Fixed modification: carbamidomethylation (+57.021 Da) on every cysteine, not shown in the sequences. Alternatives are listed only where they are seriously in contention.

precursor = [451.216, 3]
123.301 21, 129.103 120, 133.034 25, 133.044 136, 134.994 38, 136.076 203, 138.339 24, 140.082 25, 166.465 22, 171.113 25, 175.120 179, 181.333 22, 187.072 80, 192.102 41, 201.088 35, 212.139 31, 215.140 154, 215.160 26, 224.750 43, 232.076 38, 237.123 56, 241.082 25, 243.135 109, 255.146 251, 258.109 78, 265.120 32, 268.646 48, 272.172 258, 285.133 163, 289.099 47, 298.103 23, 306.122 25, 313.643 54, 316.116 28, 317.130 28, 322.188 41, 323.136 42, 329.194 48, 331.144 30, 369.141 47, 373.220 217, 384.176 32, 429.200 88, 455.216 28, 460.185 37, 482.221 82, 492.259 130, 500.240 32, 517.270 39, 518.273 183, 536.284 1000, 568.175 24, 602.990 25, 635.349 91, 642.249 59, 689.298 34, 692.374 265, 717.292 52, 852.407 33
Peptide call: LEGEACGVYTPR
Confidence: 99%
Mods: only the fixed ones | Source protein: Insulin-like growth factor-binding protein 2 (IGFBP2, P18065) | Taxon: Homo sapiens
Peak annotations: 133.04 is imm. C(cam), 136.08 is imm. Y, 175.12 is y1, 187.07 is internal EG, 201.09 is internal EA, 215.14 is a2, 232.08 is internal AC, 237.12 is internal YT-CO, 243.14 is b2, 255.15 is y2-NH3, 258.11 is internal GEA, 265.12 is internal YT, 268.65 is y4²⁺, 272.17 is y2, 289.10 is internal ACG, 298.10 is internal EGE-H2O, 316.12 is internal EGE, 317.13 is internal CGV, 373.22 is y3, 429.20 is b4, 482.22 is b5-H2O, 500.24 is b5, 518.27 is y4-H2O, 536.28 is y4, 635.35 is y5, 689.30 is a7, 692.37 is y6, 717.29 is b7, 852.41 is y7

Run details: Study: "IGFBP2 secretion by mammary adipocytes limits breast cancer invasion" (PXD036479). Sample origin: Homo sapiens. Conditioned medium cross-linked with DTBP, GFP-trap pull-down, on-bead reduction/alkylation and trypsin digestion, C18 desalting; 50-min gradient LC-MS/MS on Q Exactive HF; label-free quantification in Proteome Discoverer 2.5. Experimental condition: material: conditioned medium; extract: GFP-trap immunoprecipitation after DTBP cross-linking. Enzyme: trypsin. Tandem mass spectra were obtained on Q Exactive HF by means of HCD fragmentation.